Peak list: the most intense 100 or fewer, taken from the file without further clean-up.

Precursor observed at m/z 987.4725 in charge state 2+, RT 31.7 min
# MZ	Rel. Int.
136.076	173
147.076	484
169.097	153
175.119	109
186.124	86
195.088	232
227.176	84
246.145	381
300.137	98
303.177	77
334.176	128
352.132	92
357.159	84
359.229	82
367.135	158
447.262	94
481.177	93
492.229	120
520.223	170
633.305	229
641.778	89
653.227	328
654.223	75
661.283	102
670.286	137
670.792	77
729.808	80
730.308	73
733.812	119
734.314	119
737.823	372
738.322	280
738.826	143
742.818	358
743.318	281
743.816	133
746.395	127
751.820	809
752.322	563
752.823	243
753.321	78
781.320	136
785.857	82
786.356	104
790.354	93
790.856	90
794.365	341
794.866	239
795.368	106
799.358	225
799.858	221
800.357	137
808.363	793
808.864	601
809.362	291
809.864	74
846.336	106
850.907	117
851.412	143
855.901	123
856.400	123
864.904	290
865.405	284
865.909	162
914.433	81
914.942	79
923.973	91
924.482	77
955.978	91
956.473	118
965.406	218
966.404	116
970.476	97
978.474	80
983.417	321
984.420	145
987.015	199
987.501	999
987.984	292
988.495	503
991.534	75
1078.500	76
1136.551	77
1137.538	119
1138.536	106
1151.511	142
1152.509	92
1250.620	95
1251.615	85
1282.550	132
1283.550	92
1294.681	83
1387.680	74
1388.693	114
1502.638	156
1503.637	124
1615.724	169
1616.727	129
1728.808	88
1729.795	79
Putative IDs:
  HGGDNGDKTTPAMGYILVQ (99%)
Modified residues: none | Theoretical neutral mass: 1972.9313 Da | Precursor error: -0.4 ppm | Backbone bonds with an ion: 13 of 18
Peak labels:
  136.08 imm(Y)
  147.08 y1
  169.10 internal-PA
  195.09 b2
  227.18 internal-IL
  246.15 y2
  300.14 internal-PAM
  334.18 internal-GYI
  352.13 internal-MGY
  357.16 internal-PAMG
  359.23 y3
  367.14 b4
  447.26 internal-GYIL
  481.18 b5
  520.22 internal-PAMGY
  633.31 internal-PAMGYI
  641.78 b13++
  653.23 b7
  661.28 b14-H2O++
  670.29 b14++
  670.79 b14++ 13C
  742.82 b15-H2O++
  743.32 b15-H2O++ 13C
  743.82 b15-H2O++ 13C2
  751.82 b15++
  752.32 b15++ 13C
  752.82 b15++ 13C2
  753.32 b15++ 13C3
  781.32 b8
  799.36 b16-H2O++
  799.86 b16-H2O++ 13C
  800.36 b16-H2O++ 13C2
  808.36 b16++
  808.86 b16++ 13C
  809.36 b16++ 13C2
  809.86 b16++ 13C3
  855.90 b17-H2O++
  856.40 b17-H2O++ 13C
  864.90 b17++
  865.41 b17++ 13C
  865.91 b17++ 13C2
  914.43 b18++
  914.94 b18++ 13C
  965.41 b10-H2O
  966.40 b10-H2O 13C
  978.47 precursor-H2O++
  983.42 b10
  984.42 b10 13C
  991.53 y9
  1151.51 b12
  1152.51 b12 13C
  1282.55 b13
  1283.55 b13 13C
  1502.64 b15
  1503.64 b15 13C
  1615.72 b16
  1616.73 b16 13C
  1728.81 b17

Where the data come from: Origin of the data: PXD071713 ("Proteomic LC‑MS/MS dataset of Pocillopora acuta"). Sample organism: Pocillopora acuta. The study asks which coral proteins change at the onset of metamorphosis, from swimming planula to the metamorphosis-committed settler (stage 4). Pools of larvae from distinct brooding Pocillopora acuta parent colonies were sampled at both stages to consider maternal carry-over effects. Enzymatic digestion was performed using trypsin. For these measurements the instrument was Q Exactive HF and fragmentation was done by HCD.